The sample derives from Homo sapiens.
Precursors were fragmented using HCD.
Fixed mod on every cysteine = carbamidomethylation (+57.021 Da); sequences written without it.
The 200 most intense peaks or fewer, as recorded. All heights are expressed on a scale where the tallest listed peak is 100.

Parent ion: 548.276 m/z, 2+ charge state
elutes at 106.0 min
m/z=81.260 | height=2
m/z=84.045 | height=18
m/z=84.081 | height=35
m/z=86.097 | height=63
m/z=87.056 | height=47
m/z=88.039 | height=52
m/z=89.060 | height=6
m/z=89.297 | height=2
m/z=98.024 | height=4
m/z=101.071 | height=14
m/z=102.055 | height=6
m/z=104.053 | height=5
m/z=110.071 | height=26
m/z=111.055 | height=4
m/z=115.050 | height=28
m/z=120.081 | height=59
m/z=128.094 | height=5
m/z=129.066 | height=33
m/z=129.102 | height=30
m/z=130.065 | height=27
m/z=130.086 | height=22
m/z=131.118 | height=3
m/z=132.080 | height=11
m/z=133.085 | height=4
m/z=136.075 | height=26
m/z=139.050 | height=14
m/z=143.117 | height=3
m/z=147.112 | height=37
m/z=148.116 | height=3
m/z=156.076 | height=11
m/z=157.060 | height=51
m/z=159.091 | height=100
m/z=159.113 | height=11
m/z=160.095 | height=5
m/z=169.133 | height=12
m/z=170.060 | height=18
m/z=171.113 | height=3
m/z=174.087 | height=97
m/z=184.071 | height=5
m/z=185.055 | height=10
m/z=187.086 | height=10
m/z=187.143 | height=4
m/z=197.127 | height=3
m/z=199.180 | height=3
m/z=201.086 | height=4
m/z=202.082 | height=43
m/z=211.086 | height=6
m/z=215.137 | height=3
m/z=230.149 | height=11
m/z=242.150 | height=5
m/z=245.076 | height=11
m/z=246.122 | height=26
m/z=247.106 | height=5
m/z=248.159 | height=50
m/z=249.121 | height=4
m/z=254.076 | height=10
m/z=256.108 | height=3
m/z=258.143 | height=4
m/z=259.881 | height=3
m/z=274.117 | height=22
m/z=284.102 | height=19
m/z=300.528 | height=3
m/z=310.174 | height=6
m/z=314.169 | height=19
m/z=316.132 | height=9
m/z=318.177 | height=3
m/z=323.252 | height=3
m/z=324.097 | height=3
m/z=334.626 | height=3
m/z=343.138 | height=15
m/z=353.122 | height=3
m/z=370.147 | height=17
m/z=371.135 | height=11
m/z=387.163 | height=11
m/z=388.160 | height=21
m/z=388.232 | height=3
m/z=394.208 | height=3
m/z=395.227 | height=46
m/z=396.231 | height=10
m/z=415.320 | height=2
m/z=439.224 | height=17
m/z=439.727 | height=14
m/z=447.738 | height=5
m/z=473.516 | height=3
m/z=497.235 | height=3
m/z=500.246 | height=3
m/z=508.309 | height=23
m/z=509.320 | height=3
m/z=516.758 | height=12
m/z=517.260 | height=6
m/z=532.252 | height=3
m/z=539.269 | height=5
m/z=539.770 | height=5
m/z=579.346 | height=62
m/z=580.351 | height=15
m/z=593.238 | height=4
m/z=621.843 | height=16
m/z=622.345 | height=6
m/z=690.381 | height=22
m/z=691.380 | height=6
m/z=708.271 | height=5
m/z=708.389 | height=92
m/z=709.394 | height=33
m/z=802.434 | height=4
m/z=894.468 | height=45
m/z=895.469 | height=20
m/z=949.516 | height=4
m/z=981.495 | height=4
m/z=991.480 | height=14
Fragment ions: 147.112 y1 +K; 248.159 y2 +T; 395.227 y3 +F; 508.309 y4 +L; 579.346 y5 +A; 708.389 y6 +E; 894.468 y7 +W; 447.738 y7++; 981.495 y8 +S; 202.082 b2 +NS; 388.160 b3 +W; 129.102 y1-H2O; 130.086 y1-NH3; 230.149 y2-H2O; 690.381 y6-H2O; 439.224 y7-NH3++; 184.071 b2-H2O; 185.055 b2-NH3; 370.147 b3-H2O; 371.135 b3-NH3; 87.056 a1; 174.087 a2; 539.269 parent-H2O++; 201.086 int EA; 246.122 int SW-CO; 249.121 int FT; 256.108 int SW-H2O; 274.117 int SW; 314.169 int EAL; 387.163 int WEA; 500.246 int WEAL; 84.045 imm. E-H2O; 84.081 imm. K-NH3; 86.097 imm. L/I; 102.055 imm. E; 120.081 imm. F; 159.091 imm. W; 148.116 y1 isotope; 160.095 imm. W isotope; 396.231 y3 isotope; 439.727 y7-NH3++ isotope; 539.770 parent-H2O++ isotope; 580.351 y5 isotope; 691.380 y6-H2O isotope; 709.394 y6 isotope; 895.469 y7 isotope
What it could be:
  NSWEALFTK, confident
Elemental formula: C51H74N12O15; Protein's organism: Homo sapiens; Precursor neutral mass: 1094.537 Da